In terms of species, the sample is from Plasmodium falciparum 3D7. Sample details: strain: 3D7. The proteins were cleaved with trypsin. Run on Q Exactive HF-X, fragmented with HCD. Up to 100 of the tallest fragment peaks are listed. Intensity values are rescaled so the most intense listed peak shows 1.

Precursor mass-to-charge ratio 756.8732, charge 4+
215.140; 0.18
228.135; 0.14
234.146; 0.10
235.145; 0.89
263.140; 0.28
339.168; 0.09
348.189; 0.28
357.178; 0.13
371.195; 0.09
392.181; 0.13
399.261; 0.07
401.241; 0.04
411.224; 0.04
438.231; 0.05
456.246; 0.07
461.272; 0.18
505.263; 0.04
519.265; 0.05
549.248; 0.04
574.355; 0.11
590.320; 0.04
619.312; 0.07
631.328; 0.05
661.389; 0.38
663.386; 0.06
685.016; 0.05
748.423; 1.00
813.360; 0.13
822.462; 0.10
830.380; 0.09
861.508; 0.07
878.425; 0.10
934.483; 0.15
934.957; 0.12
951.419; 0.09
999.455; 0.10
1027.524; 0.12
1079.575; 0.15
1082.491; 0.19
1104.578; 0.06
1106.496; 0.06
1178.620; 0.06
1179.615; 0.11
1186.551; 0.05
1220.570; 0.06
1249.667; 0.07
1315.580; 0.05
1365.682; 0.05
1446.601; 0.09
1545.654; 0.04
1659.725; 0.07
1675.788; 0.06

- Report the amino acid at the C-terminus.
  Residue: lysine (K).

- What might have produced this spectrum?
  YVELNVMDEKKPETEDENISSLINSK 99%

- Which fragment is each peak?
  234.146 y2; 348.189 y3; 461.272 y4; 574.355 y5; 661.389 y6; 748.423 y7; 861.508 y8; 1104.578 y10; 1675.788 y15; 878.425 y23^3+; 263.140 b2; 392.181 b3; 505.263 b4; 619.312 b5; 1082.491 b18^2+; 235.145 a2; 228.135 int. LN; 339.168 int. ELN-18; 357.178 int. ELN; 401.241 int. ISSL; 456.246 int. VELN

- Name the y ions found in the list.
  y2, y3, y4, y5, y6, y7, y8, y10, y15 and y23.

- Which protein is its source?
  Inner membrane complex protein (PF3D7_0522600, Q8I3N7), residues 195 to 220.